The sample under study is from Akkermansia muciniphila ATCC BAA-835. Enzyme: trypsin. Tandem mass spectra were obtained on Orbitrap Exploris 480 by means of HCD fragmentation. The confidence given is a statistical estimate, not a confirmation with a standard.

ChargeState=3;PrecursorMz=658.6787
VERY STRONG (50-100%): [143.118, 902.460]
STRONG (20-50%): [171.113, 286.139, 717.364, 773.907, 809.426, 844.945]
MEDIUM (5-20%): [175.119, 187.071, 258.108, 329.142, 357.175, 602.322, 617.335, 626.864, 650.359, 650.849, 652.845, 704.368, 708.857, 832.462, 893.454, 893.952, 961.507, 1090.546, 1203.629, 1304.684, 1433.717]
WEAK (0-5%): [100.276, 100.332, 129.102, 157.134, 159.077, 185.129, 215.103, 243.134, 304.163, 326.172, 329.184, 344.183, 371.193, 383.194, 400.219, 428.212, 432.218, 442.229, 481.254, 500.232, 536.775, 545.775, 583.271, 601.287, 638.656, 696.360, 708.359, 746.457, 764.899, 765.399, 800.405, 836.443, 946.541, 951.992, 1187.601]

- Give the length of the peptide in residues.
  18 residues in total.

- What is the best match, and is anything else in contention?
  AVDAALETLEEKSGKQER
Estimated confidence: 99%

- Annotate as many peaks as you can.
  175.119 = y1, 304.163 = y2, 432.218 = y3, 617.335 = y5, 704.368 = y6, 832.462 = y7, 961.507 = y8, 481.254 = y8 2+, 1090.546 = y9, 545.775 = y9 2+, 1203.629 = y10, 602.322 = y10 2+, 1304.684 = y11, 652.845 = y11 2+, 1433.717 = y12, 717.364 = y12 2+, 773.907 = y13 2+, 809.426 = y14 2+, 844.945 = y15 2+, 902.460 = y16 2+, 951.992 = y17 2+, 171.113 = b2, 286.139 = b3, 357.175 = b4, 428.212 = b5, 536.775 = y9-H2O 2+, 708.359 = y12-H2O 2+, 708.857 = y12-NH3 2+, 764.899 = y13-H2O 2+, 765.399 = y13-NH3 2+, 836.443 = y15-NH3 2+, 893.454 = y16-H2O 2+, 893.952 = y16-NH3 2+, 143.118 = a2, 329.184 = a4, 400.219 = a5, 157.134 = internal AL-CO, 159.077 = internal DA-CO, 185.129 = internal AL, 187.071 = internal DA, 215.103 = internal VD, 243.134 = internal LE, 258.108 = internal QE, 326.172 = internal LET-H2O, 344.183 = internal LET, 371.193 = internal DAAL

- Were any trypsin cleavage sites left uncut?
  2, located after K12 and K15.

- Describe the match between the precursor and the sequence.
  The mass error is +3.9 ppm, as the calculated m/z is 658.6761.

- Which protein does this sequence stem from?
  Chromosome partition protein Smc (Amuc_0706, B2UQ08), residues 210 to 227.

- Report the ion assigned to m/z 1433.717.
  Ion y12 is the peak at m/z 1433.717: the last 12 residues (ETLEEKSGKQER), charge 1+.